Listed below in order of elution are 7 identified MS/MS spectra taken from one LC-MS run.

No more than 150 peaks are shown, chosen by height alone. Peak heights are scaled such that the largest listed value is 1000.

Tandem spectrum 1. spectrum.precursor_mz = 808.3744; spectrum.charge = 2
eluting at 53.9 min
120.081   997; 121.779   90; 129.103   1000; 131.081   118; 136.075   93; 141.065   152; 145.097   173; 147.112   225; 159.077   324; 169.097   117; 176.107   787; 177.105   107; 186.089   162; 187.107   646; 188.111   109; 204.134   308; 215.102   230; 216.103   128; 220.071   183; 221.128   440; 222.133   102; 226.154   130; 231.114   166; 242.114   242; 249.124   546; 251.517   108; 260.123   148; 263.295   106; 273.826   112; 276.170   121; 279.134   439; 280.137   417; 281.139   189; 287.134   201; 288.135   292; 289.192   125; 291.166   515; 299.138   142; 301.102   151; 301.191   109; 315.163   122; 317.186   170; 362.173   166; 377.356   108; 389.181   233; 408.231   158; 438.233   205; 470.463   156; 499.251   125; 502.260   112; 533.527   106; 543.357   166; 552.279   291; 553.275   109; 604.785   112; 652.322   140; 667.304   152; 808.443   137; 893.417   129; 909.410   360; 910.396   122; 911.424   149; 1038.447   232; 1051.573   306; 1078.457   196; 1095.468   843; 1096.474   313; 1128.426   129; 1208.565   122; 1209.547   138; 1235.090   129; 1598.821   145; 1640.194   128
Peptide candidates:
1) FTGTLGENQDNFSGK isolated at M+1 [99%]
Bonds covered: 11 of 14
Ion assignments:
120.081 imm F
129.103 y1-H2O
131.081 internal TG-CO
141.065 internal TG-H2O
147.112 y1
159.077 internal TG
187.107 y2-NH3
188.111 y2-NH3 M+1
204.134 y2
221.128 a2
222.133 a2 M+1
231.114 b2-H2O
242.114 internal TGT-H2O
249.124 b2
260.123 internal TGT
288.135 b3-H2O
291.166 y3
389.181 b4-H2O
438.233 y4
502.260 b5-H2O
552.279 y5
604.785 y11(2+)
667.304 y6
909.410 y8
1038.447 y9
1078.457 y10-NH3
1095.468 y10
1096.474 y10 M+1
1208.565 y11

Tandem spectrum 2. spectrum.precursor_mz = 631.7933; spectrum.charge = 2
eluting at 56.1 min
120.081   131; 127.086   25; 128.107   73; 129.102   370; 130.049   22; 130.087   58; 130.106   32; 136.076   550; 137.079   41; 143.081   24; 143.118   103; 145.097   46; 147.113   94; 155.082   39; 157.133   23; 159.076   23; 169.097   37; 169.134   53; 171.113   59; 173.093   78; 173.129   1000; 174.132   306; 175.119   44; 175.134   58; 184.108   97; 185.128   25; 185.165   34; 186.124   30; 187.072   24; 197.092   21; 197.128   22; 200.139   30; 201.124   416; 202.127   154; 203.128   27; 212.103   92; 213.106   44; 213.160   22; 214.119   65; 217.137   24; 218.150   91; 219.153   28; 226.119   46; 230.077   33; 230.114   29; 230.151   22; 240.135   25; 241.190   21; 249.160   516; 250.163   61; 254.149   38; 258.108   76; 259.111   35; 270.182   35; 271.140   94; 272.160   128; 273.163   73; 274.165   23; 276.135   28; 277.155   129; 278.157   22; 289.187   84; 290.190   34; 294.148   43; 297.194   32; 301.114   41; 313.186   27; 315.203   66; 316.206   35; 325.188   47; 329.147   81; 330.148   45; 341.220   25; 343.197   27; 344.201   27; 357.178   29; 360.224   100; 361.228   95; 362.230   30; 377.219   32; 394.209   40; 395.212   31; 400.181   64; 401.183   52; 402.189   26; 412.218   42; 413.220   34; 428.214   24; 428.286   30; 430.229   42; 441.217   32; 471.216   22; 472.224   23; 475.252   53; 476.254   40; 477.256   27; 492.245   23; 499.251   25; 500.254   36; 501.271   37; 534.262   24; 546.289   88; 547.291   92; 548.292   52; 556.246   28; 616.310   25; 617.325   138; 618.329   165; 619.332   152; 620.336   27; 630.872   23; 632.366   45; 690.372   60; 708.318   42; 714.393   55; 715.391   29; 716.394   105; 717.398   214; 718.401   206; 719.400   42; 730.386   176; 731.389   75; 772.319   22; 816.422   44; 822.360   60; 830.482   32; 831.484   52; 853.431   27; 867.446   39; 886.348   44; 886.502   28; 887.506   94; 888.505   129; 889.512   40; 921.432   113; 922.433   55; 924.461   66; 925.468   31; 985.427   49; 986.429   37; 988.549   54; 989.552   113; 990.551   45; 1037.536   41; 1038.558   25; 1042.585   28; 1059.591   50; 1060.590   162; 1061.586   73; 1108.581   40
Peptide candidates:
1) YIVNSEDFM(+15.99)K isolated at M+1 [85%]
Bonds covered: 6 of 9
Ion assignments:
120.081 imm F
129.102 y1-H2O
130.087 y1-NH3
130.106 y1-H2O M+1
136.076 imm Y
137.079 imm Y M+1
147.113 y1
230.151 y2-CH4SO
249.160 a2
250.163 a2 M+1
276.135 y2-H2O
277.155 b2
278.157 b2 M+1
294.148 y2
377.219 y3-CH4SO
441.217 y3
492.245 y4-CH4SO
556.246 y4
708.318 y6-CH4SO
772.319 y6
822.360 y7-CH4SO
921.432 y8-CH4SO
922.433 y8-CH4SO M+1
985.427 y8
986.429 y8 M+1

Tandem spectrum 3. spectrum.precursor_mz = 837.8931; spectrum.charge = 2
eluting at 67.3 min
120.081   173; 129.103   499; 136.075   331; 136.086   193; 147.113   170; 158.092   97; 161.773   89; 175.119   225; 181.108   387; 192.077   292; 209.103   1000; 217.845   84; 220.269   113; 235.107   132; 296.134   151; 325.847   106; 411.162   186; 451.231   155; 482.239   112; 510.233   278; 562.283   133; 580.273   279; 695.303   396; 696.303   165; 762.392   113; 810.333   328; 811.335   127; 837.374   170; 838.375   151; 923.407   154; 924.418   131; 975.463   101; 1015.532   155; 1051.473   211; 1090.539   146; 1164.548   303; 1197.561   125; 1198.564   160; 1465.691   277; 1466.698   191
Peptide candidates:
1) AHSDVIQIN(+0.98)DEFER isolated at M+1 [90%]
Bonds covered: 11 of 13
Ion assignments:
120.081 imm F
158.092 y1-NH3
175.119 y1
181.108 a2
209.103 b2
296.134 b3
411.162 b4
451.231 y3
482.239 a5
510.233 b5
580.273 y4
695.303 y5
696.303 y5 M+1
810.333 y6
811.335 y6 M+1
923.407 y7
924.418 y7 M+1
1051.473 y8
1164.548 y9
1465.691 y12
1466.698 y12 M+1

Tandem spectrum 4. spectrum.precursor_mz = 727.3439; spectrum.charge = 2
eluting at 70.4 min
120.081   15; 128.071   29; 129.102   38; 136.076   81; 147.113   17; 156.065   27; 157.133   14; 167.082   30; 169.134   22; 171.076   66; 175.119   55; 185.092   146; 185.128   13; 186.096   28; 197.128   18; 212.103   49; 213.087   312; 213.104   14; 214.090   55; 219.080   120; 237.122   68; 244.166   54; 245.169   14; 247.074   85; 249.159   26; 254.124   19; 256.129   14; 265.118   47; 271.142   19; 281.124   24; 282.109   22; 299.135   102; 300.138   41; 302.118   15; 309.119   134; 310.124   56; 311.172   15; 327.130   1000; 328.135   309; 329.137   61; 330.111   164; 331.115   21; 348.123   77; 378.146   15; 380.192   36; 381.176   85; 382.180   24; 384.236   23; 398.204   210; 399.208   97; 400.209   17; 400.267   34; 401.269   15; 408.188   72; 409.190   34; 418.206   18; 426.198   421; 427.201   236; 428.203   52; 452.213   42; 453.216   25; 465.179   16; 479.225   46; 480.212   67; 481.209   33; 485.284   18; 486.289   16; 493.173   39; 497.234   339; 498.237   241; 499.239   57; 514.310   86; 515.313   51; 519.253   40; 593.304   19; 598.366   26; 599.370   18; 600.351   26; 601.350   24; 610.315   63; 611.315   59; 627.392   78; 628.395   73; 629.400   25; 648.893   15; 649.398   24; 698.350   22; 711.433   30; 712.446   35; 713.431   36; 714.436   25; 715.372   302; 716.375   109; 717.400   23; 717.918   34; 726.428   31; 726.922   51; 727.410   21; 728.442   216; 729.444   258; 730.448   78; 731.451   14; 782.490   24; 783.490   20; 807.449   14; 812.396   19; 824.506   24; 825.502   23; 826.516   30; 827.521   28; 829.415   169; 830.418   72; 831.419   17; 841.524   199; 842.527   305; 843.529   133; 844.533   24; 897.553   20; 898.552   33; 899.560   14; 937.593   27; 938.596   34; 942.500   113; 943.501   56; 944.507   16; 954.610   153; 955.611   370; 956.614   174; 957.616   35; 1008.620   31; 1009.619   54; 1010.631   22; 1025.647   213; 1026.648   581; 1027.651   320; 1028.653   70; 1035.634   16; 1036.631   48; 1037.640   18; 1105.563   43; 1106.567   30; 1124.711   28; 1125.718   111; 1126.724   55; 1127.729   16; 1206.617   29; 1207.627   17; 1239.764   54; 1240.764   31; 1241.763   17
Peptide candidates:
1) DMTYLNPVTNER isolated at M+1 [99%]
Bonds covered: 8 of 11
Ion assignments:
136.076 imm Y
175.119 y1
219.080 a2
247.074 b2
330.111 b3-H2O
331.115 b3-H2O M+1
348.123 b3
418.206 y3
493.173 b4-H2O
519.253 y4
698.350 y6-NH3
715.372 y6
716.375 y6 M+1
812.396 y7-NH3
829.415 y7
830.418 y7 M+1
831.419 y7 M+2
942.500 y8
943.501 y8 M+1
944.507 y8 M+2
1105.563 y9
1106.567 y9 M+1
1206.617 y10
1207.627 y10 M+1

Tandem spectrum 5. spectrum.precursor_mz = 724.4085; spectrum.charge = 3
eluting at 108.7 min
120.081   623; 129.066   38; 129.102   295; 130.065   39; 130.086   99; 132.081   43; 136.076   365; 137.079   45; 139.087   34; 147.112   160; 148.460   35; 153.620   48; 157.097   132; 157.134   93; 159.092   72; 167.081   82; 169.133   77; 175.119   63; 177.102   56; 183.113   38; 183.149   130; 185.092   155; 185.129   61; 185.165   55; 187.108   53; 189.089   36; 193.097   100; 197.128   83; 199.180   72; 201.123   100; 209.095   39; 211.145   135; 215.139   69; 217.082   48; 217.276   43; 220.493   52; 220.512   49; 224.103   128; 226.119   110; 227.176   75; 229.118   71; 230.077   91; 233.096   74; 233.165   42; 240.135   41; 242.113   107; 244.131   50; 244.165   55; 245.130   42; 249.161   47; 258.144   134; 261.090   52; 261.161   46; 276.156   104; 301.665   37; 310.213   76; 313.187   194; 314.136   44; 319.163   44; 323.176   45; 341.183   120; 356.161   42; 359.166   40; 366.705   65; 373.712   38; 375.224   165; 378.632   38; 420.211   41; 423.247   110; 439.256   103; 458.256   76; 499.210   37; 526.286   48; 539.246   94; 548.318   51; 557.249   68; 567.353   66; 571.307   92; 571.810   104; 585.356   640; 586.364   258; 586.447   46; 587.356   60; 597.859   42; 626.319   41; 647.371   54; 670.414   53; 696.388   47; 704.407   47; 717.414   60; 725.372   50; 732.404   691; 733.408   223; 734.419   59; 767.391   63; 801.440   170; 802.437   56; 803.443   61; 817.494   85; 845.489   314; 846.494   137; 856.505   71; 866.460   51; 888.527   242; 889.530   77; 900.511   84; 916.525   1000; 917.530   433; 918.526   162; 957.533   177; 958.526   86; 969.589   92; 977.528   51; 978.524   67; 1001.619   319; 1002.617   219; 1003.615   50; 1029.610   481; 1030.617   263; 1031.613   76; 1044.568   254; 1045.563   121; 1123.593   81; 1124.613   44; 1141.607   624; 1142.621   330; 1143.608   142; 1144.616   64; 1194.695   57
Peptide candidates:
1) RSDLIFLALPSGVSEPIVEK isolated at M+1 [99%]
Bonds covered: 13 of 19
Ion assignments:
120.081 imm F
129.102 y1-H2O
130.086 y1-NH3
147.112 y1
157.097 internal GV
157.134 internal LA-CO
167.081 internal PS-H2O
183.149 internal LP-CO
185.092 internal PS
185.129 internal LA
187.108 internal VS
189.089 internal SE-CO
199.180 internal LI-CO
201.123 internal DL-CO
211.145 internal LP
217.082 internal SE
224.103 internal PSG-H2O
226.119 internal SGV-H2O
227.176 internal LI
229.118 internal DL
233.165 internal IF-CO
242.113 internal PSG
244.131 internal SGV
258.144 y2-H2O
261.161 internal IF
276.156 y2
310.213 internal PIV
314.136 internal SEP
341.183 internal PSGV
359.166 b3
366.705 b6(2+)
375.224 y3
423.247 b7(2+)
439.256 internal EPIV
567.353 y5-H2O
571.307 y11(2+)
571.810 y11(2+) M+1
585.356 y5
586.364 y5 M+1
696.388 y6-H2O
704.407 a6
732.404 b6
733.408 b6 M+1
801.440 y7
802.437 y7 M+1
817.494 a7
845.489 b7
846.494 b7 M+1
888.527 a8
889.530 a8 M+1
900.511 y8
916.525 b8
917.530 b8 M+1
918.526 b8 M+2
957.533 y9
1001.619 a9
1002.617 a9 M+1
1003.615 a9 M+2
1029.610 b9
1030.617 b9 M+1
1031.613 b9 M+2
1044.568 y10
1045.563 y10 M+1
1123.593 y11-H2O
1141.607 y11

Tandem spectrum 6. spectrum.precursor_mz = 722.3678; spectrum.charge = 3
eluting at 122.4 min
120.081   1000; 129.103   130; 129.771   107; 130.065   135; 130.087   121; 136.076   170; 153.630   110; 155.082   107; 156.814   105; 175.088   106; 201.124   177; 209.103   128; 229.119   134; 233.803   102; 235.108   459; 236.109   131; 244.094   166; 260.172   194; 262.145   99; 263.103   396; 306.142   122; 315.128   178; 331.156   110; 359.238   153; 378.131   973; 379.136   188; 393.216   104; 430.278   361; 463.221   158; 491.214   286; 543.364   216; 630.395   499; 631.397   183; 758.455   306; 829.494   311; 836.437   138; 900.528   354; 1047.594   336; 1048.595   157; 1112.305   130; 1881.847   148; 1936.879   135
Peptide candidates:
1) DFDLIEANEAFAAQSIAVAR(+14.02) [90%]
Precursor error: +0.7 ppm
Bonds covered: 12 of 19
Ion assignments:
120.081 imm F
201.124 internal SI
229.119 internal DL
235.108 a2
236.109 a2 M+1
244.094 internal NE
260.172 y2
263.103 b2
315.128 internal EAN
359.238 y3
378.131 b3
379.136 b3 M+1
430.278 y4
463.221 a4
491.214 b4
543.364 y5
630.395 y6
631.397 y6 M+1
758.455 y7
829.494 y8
900.528 y9
1047.594 y10
1048.595 y10 M+1

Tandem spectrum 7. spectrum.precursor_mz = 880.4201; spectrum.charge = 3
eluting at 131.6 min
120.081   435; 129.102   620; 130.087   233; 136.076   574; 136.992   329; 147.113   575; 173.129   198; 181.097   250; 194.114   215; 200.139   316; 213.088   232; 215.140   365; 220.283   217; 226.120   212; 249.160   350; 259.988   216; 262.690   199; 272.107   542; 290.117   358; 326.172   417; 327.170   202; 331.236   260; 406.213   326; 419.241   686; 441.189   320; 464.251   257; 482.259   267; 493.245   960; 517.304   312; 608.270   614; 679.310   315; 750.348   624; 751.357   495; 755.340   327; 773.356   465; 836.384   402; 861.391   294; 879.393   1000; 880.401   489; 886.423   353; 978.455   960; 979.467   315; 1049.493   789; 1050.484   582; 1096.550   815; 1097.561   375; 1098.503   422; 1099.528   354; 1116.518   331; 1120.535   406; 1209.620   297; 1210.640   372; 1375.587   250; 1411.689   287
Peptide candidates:
1) MN(+0.98)GEAIGVIETIGMTAAVEAADSC(+57.02)VK isolated at M+1 [90%]
Bonds covered: 12 of 25
Ion assignments:
129.102 y1-H2O
130.087 y1-NH3
147.113 y1
215.140 internal TI
272.107 internal GMT-H2O
290.117 internal GMT
406.213 y3
493.245 y4
608.270 y5
679.310 y6
750.348 y7
751.357 y7 M+1
755.340 b8-H2O
773.356 b8
886.423 b9
978.455 y9
1049.493 y10
1098.503 b11-H2O
1116.518 b11
1120.535 y11

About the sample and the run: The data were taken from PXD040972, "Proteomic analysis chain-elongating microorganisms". Recorded for this sample: organism: Clostridium kluyveri-dominated enrichment culture; material: cell pellet; medium: mineral medium. The enzyme used for digestion was trypsin. How were the spectra acquired? On Q Exactive, using HCD.